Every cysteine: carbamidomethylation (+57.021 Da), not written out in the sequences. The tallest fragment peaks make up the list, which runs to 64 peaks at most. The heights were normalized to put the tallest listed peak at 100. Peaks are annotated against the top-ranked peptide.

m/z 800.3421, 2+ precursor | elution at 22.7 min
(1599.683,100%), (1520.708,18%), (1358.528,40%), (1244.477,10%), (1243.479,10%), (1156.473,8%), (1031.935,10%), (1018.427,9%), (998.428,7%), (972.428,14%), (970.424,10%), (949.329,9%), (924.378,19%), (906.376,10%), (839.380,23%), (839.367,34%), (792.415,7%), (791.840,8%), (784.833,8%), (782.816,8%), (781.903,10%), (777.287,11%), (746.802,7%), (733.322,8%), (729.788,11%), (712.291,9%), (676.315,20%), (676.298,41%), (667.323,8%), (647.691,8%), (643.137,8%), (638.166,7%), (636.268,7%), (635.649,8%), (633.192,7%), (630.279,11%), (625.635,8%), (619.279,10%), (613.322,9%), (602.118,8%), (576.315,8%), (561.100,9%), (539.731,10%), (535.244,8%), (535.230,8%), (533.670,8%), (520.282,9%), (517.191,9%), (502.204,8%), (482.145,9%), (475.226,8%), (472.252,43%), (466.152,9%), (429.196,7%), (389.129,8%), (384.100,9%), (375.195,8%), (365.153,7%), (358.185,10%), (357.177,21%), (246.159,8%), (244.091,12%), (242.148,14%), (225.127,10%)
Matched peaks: 246.159 y2 +AR, 375.195 y3 +E, 472.252 y4 +P, 619.279 y5 +M[+15.9949], 676.315 y6 +G, 839.367 y7 +Y, 970.424 y8 +M, 1156.473 y10 +GE, 1358.528 y12 +DS, 242.148 b2 +IQ, 357.177 b3 +D, 630.279 b6 +SGE, 924.378 b8 +MY, 225.127 b2-NH3, 906.376 b8-H2O, 791.840 prec-NH3^2, 1599.683 prec, 389.129 int DSGE
Suggested sequence: IQDSGEMYGM[+15.9949]PEAR
Certainty: 99%
Mods: oxidation on M10; Chemical formula: C65H102N18O25S2; Theoretical neutral mass: 1598.6705 Da; Mass error: -0.5 ppm; Intensity explained: 46%; Backbone bonds with an ion: 10 of 13; Source protein: Zn-dependent hydrolase, glyoxalase II family (CCNA_01241, A0A0H3C7G9); Species: Caulobacter vibrioides; Order not shown by the fragments: I1-Q2, G5-E6, A13-R14

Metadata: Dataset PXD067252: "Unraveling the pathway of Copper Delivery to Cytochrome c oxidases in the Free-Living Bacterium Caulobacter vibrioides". Sample from Caulobacter vibrioides NA1000. Recorded for this sample: strain: NA1000; material: whole cells. The digesting enzyme was trypsin. Instrument used: timsTOF Pro.